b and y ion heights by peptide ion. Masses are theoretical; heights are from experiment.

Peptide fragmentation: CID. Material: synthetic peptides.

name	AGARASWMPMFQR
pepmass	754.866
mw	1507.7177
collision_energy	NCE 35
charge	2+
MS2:
303.178 <3> y2
350.680 <1> b7(2+)
356.204 <15> b4
405.193 <1> y6(2+)
416.200 <7> b8(2+)
427.241 <5> b5
450.246 <7> y3
464.727 <6> b9(2+)
498.233 <2> y7(2+)
514.273 <5> b6
530.247 <3> b10(2+)
577.268 <3> y9(2+)
581.286 <7> y4
603.781 <3> b11(2+)
655.318 <13> y10(2+)
667.810 <2> b12(2+)
678.339 <98> y5
690.837 <14> y11(2+)
700.353 <23> b7
719.348 <9> y12(2+)
809.380 <48> y6
831.393 <100> b8
928.446 <4> b9
995.459 <37> y7
1059.486 <37> b10
1082.491 <54> y8
1153.528 <62> y9
1206.555 <24> b11
1334.613 <38> b12
1380.666 <1> y11

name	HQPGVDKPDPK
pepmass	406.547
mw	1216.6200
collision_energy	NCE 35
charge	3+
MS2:
147.113 <2> y1
182.092 <1> b3(2+)
210.603 <1> b4(2+)
228.626 <1> y4(2+)
244.166 <63> y2
260.137 <1> b5(2+)
266.125 <6> b2
292.674 <1> y5(2+)
317.651 <1> b6(2+)
350.187 <1> y6(2+)
359.193 <1> y3
363.178 <1> b3
381.698 <1> b7(2+)
420.199 <1> b4
428.232 <1> y8(2+)
456.245 <2> y4
476.759 <2> y9(2+)
487.738 <100> b9(2+)
519.267 <2> b5
536.265 <1> b10(2+)
540.788 <1> y10(2+)
584.340 <1> y5
634.294 <2> b6
699.367 <1> y6
762.389 <1> b7
798.436 <1> y7
859.442 <1> b8

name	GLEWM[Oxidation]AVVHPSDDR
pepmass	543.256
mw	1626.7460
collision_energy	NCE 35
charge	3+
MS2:
171.113 <6> b2
175.119 <1> y1
290.146 <8> y2
295.132 <1> y5(2+)
300.155 <5> b3
363.662 <13> y6(2+)
405.173 <1> y3
413.196 <12> y7(2+)
462.730 <21> y8(2+)
492.205 <1> y4
498.249 <19> y9(2+)
520.255 <4> b9(2+)
571.767 <30> y10(2+)
589.258 <6> y5
612.298 <1> b11(2+)
633.270 <5> b5
664.806 <100> y11(2+)
704.307 <3> b6
726.317 <2> y6
727.324 <2> b13(2+)
729.328 <95> y12(2+)
803.376 <2> b7
825.385 <1> y7
902.444 <3> b8
924.453 <1> y8
995.490 <1> y9
1039.503 <1> b9
1136.556 <1> b10

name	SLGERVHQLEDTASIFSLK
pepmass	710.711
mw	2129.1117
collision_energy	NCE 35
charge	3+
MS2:
201.123 <1> b2
258.145 <4> b3
260.197 <4> y2
304.194 <2> y5(2+)
347.229 <10> y3
347.710 <10> y6(2+)
383.229 <2> y7(2+)
387.187 <6> b4
390.212 <13> b7(2+)
454.241 <79> b8(2+)
491.266 <2> y9(2+)
494.297 <19> y4
510.783 <48> b9(2+)
543.289 <6> b5
555.787 <17> y10(2+)
575.304 <74> b10(2+)
607.381 <15> y5
612.330 <5> y11(2+)
632.818 <62> b11(2+)
642.357 <15> b6
676.359 <11> y12(2+)
683.341 <35> b12(2+)
694.413 <47> y6
718.860 <12> b13(2+)
744.888 <23> y13(2+)
762.376 <17> b14(2+)
765.451 <38> y7
779.416 <69> b7
818.918 <10> b15(2+)
866.498 <43> y8
872.473 <7> y15(2+)
907.474 <19> b8
935.968 <18> b17(2+)
936.994 <15> y16(2+)
965.505 <100> y17(2+)
981.525 <47> y9
1020.559 <5> b9
1110.568 <49> y10
1149.601 <2> b10
1223.652 <37> y11
1264.628 <3> b11
1351.710 <2> y12
1436.713 <2> b13
1523.745 <1> b14